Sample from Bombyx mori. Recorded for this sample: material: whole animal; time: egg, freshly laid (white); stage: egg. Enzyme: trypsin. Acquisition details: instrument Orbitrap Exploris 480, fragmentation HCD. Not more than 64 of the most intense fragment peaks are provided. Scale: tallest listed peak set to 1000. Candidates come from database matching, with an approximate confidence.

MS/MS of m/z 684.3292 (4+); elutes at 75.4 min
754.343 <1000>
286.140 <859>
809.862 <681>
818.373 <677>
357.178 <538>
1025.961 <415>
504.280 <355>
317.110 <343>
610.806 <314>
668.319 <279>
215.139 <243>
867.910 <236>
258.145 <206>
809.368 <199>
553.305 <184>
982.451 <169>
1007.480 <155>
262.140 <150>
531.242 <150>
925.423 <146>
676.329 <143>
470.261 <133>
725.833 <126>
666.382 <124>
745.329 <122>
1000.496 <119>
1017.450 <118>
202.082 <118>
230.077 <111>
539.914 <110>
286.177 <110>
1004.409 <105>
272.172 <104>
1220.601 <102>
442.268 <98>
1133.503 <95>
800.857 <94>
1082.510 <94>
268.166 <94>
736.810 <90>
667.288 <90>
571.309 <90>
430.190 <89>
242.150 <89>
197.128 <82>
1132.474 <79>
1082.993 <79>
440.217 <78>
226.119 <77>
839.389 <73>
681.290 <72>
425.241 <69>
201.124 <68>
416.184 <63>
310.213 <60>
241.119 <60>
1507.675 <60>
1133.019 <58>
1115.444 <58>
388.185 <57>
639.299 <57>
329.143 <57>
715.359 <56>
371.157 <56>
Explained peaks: y_2 (262.140), y_4 (504.280), y_6 (676.329), y_7 (839.389), y_9 (1007.480), y_11 (1220.601), y_11²⁺ (610.806), y_12²⁺ (668.319), y_13²⁺ (725.833), y_14 (1507.675), y_14²⁺ (754.343), y_15²⁺ (818.373), y_16²⁺ (867.910), y_17²⁺ (925.423), y_18²⁺ (982.451), y_19²⁺ (1025.961), y_20²⁺ (1082.510), y_21²⁺ (1133.019), b_3 (286.140), b_4 (357.178), b_5 (470.261), b_6 (571.309), b_10 (1000.496), y_15-H2O²⁺ (809.368), y_15-NH3²⁺ (809.862), y_19-NH3²⁺ (1017.450), b_6-H2O (553.305), b_7-H2O (666.382), a_3 (258.145), a_5 (442.268), int(LT-H2O) (197.128), int(LS) (201.124), int(SN) (202.082), int(LT) (215.139), int(ND) (230.077), int(GLA) (242.150), int(ALT-H2O) (268.166), int(ALT) (286.177), int(SND) (317.110)
Assignment: DGLALTLSNDVQGDDGRPAYGDGK[Carbamidomethyl]DK (fair, 70%)
Precursor neutral mass: 2733.288 Da